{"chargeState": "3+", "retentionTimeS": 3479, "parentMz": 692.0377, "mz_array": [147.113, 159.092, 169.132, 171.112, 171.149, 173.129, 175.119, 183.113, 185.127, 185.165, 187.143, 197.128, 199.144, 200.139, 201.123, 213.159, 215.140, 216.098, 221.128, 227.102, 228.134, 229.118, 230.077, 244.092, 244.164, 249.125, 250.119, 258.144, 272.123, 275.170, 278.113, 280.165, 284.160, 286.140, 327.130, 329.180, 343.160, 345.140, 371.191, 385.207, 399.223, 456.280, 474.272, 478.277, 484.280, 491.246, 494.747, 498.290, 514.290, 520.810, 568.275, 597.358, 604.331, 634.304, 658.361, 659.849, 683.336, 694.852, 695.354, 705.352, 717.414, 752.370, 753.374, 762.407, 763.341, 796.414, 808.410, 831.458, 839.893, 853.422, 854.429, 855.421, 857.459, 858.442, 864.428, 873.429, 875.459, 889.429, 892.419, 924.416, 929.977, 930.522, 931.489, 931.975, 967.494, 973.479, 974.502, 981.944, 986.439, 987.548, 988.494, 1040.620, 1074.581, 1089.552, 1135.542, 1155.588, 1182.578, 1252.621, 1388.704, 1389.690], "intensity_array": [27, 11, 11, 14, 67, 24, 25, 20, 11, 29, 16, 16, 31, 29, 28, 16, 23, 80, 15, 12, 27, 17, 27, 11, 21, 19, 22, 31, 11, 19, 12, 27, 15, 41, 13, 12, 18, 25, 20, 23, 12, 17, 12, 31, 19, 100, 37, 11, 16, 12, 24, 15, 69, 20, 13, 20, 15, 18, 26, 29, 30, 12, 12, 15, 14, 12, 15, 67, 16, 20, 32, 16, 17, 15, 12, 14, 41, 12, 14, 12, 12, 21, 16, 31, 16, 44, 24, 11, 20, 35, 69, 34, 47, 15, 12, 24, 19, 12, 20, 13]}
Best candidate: VVN[+0.9840]GILTSSQSGVNLISEQK (95%)
PTMs: deamidation on N3 | Elemental formula: C88H152N24O33 | Theoretical neutral mass: 2073.0954 Da | Precursor mass error: -2.0 ppm | Bond coverage: 13 of 19 | Order taken from the database: N3-G4, T7-Q10, S17-E18
Peak identities:
- y1 +K, 147.113
- y2 +Q, 275.170
- y4 +SE, 491.246
- y5 +I, 604.331
- y6 +L, 717.414
- y7 +N, 831.458
- y8 +V, 930.522
- y9 +G, 987.548
- y10 +S, 1074.581
- b2 +VV, 199.144
- b4 +N[+0.9840]G, 371.191
- b5 +I, 484.280
- b6 +L, 597.358
- y2-NH3, 258.144
- y18-NH3^2, 929.977
- a2, 171.149
- a5, 456.280
- int VN[+0.9840]G, 272.123
- int N[+0.9840]GI, 286.140
- int SEQ-H2O, 327.130
- int SEQ, 345.140
- int VN[+0.9840]GI, 385.207
- int N[+0.9840]GIL, 399.223

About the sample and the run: Material from Maribacter sp. MAR_2009_72 was analysed. Recorded for this sample: strain: MAR_2009_72 (DSM 29384); material: cells; medium: HaHa_100V with 0.3 g/L casamino acids; treatment: galactose; dose: 2 g/L; time: harvest at OD600 0.25. The proteins underwent trypsin digestion. Instrument: Q Exactive HF, HCD.